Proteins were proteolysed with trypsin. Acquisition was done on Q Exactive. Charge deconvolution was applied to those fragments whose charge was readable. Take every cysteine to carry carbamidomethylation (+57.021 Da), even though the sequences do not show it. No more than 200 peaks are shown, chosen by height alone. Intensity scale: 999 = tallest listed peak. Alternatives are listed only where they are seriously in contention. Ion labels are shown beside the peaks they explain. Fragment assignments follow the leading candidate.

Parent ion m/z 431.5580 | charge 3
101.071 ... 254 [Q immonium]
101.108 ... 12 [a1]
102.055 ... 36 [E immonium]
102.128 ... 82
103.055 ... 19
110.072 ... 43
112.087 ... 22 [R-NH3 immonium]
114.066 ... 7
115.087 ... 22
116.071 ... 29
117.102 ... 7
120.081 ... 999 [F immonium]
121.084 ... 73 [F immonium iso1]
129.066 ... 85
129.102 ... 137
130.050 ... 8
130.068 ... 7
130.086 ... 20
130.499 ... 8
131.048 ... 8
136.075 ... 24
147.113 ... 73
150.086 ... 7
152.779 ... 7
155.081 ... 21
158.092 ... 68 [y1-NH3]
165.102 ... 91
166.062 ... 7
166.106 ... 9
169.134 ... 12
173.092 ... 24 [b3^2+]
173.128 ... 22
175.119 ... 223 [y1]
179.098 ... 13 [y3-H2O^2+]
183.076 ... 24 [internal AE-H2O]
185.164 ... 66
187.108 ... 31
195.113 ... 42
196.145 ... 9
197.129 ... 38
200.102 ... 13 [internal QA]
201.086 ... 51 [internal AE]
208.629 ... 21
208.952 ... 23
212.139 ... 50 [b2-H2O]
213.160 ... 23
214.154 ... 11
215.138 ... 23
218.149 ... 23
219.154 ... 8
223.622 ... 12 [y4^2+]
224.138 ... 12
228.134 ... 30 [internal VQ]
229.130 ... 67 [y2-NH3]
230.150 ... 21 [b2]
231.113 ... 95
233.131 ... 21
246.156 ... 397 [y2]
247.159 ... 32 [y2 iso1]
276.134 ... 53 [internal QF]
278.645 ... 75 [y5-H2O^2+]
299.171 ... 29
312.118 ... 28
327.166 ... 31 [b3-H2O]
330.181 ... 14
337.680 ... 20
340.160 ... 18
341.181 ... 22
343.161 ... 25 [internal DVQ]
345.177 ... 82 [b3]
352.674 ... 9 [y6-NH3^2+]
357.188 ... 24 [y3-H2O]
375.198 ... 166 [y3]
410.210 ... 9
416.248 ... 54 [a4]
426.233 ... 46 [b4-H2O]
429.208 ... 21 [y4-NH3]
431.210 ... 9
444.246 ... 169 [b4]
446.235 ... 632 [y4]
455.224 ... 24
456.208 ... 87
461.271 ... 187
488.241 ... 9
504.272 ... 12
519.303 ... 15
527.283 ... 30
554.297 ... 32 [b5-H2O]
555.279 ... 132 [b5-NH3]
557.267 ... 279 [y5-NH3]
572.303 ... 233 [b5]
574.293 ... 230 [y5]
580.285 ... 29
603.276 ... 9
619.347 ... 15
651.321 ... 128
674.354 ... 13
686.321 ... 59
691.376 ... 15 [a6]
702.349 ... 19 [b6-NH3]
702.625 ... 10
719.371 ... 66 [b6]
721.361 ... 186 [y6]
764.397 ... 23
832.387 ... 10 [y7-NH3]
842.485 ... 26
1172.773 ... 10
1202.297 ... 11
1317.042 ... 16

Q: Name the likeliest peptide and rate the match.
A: KTDVQFQAEAR (0.99)

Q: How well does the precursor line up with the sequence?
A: Calculated m/z: 431.5580; error: +0.1 ppm.

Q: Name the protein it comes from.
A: Vitellogenin 6 precursor (vtg6, A0A8M1NG90), residues 849 to 859 (not unique: other genes encoding it, 4).

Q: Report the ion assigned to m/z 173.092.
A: The ion b3^2+ gives the peak at m/z 173.092; it corresponds to the first 3 residues (KTD), charge 2+.

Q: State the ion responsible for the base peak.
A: m/z 120.081 represents F immonium, namely the immonium ion of phenylalanine.